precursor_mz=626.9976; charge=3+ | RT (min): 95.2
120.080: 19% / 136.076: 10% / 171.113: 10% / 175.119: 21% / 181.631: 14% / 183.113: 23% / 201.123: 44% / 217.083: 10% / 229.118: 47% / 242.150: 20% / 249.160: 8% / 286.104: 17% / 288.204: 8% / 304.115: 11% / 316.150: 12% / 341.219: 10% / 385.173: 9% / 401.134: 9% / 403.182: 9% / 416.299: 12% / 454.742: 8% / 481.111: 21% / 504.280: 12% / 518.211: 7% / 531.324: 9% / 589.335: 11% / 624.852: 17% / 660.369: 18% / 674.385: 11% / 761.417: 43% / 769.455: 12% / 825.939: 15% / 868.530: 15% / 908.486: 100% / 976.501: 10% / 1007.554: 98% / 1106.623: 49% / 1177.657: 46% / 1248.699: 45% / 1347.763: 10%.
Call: LDSSEVAAVVFTEDLKR
Match confidence: confident, 99%
PTMs: none
Elemental formula: C82H135N21O29
Calculated monoisotopic mass: 1877.9735 Da
Mass error: -1.3 ppm
Share of listed intensity explained: 84%
Bond coverage: 14 of 16
Measured neutral mass: 1877.971 Da
Fragment annotation:
| m/z | ion |
|---|---|
| 175.119 | y1 |
| 416.299 | y3 |
| 531.324 | y4 |
| 660.369 | y5 |
| 761.417 | y6 |
| 908.486 | y7 |
| 454.742 | y7^2 |
| 1007.554 | y8 |
| 504.280 | y8^2 |
| 1106.623 | y9 |
| 1177.657 | y10 |
| 589.335 | y10^2 |
| 1248.699 | y11 |
| 624.852 | y11^2 |
| 1347.763 | y12 |
| 674.385 | y12^2 |
| 825.939 | y15^2 |
| 229.118 | b2 |
| 316.150 | b3 |
| 403.182 | b4 |
| 385.173 | b4-H2O |
| 201.123 | a2 |
| 171.113 | internal VA |
| 217.083 | internal SE |
| 242.150 | internal VAA |
| 286.104 | internal SSE-H2O |
| 304.115 | internal SSE |
| 341.219 | internal VAAV |
| 120.080 | immonium F |

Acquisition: Organism(s): Arabidopsis thaliana. The sample: genotype: DCS3 overexpression (HA tag); treatment: immunoprecipitation bait DCS3 (HA tag). Digestion of the proteins employed trypsin. MS2 spectra: HCD, acquired on Orbitrap Fusion.